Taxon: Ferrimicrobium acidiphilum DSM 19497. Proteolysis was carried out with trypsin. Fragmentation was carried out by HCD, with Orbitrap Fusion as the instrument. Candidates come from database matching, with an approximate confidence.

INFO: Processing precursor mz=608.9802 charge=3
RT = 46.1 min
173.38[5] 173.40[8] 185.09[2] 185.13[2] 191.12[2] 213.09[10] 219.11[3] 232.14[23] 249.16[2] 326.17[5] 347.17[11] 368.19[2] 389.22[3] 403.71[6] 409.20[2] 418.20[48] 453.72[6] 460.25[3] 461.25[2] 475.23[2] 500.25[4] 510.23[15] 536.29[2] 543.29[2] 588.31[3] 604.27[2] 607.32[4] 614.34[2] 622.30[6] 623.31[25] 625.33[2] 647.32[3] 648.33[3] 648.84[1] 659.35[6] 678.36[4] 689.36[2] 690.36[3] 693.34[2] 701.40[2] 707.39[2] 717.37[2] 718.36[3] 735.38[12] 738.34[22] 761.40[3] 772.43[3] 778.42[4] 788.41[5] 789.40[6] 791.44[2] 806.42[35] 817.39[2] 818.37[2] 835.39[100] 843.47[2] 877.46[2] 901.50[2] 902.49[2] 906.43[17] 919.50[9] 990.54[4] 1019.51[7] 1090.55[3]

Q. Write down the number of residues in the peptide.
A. It has 17 residues.

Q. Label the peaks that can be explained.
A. 232.14 is y2 +GR; 347.17 is y3 +N[Deamidated]; 510.23 is y4 +Y; 623.31 is y5 +L; 738.34 is y6 +D; 835.39 is y7 +P; 906.43 is y8 +A; 453.72 is y8^2; 1019.51 is y9 +L; 1090.55 is y10 +A; 219.11 is b2 +FA; 475.23 is b5 +AQG; 622.30 is b6 +F; 735.38 is b7 +L; 806.42 is b8 +A; 919.50 is b9 +L; 990.54 is b10 +A; 817.39 is y7-18; 818.37 is y7-17; 409.20 is y7-18^2; 717.37 is b7-18; 718.36 is b7-17; 788.41 is b8-18; 789.40 is b8-17; 901.50 is b9-18; 191.12 is a2; 707.39 is a7; 778.42 is a8; 185.09 is int. PD-28; 185.13 is int. LA; 213.09 is int. PD; 326.17 is int. PDL; 389.22 is int. GFLA

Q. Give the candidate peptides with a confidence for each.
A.
1. FAAQGFLALAPDLYN[Deamidated]GR, 98%